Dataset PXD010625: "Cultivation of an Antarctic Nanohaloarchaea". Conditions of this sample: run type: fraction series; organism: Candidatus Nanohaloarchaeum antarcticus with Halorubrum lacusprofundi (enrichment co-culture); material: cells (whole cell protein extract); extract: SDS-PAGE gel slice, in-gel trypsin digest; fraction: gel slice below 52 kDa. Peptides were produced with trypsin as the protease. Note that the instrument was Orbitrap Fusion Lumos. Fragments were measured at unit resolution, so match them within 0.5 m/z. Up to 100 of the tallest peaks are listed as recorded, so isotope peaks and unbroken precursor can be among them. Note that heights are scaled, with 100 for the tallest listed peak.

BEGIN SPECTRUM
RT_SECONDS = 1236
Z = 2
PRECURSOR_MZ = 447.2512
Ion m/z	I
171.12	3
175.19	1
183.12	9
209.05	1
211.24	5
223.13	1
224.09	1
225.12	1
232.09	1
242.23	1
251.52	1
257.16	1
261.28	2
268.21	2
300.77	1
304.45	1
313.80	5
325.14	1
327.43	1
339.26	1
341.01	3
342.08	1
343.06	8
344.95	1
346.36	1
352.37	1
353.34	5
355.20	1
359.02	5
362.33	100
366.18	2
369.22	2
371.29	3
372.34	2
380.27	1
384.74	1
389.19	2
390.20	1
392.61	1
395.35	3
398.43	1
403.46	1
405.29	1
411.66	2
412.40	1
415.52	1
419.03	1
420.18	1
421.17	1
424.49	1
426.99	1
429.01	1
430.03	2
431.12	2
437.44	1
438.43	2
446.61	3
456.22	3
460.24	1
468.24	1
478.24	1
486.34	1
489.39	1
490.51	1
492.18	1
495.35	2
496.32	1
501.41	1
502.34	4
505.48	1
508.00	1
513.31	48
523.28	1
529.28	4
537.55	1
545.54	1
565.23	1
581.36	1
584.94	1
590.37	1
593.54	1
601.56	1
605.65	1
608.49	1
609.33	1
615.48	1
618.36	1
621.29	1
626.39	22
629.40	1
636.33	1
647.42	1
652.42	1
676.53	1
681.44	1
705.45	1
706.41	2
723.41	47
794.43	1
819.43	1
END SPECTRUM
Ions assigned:
* 171.12 = b2
* 268.21 = b3
* 313.80 = y5++
* 362.33 = y6++
* 369.22 = y2
* 411.66 = y7++
* 456.22 = y3
* 513.31 = y4
* 626.39 = y5
* 706.41 = y6-NH3
* 723.41 = y6
Candidates:
1. AVPLGSH[+57.0215]R (75%)